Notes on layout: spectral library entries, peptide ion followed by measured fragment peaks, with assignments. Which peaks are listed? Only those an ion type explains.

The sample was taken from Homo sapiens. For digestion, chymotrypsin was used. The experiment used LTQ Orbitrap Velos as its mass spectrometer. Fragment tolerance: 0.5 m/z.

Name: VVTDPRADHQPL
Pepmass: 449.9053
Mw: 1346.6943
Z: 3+
mz: [171.2, 199.2, 397.2, 415.2, 416.3, 467.4, 575.4]
ab: [21, 39, 49, 253, 25, 999, 392]
assignment: ["a2+", "b2+", "b4-H2O+", "b4+", "b4+ M+1", "y8++", "y10++"]
Match confidence: 0.99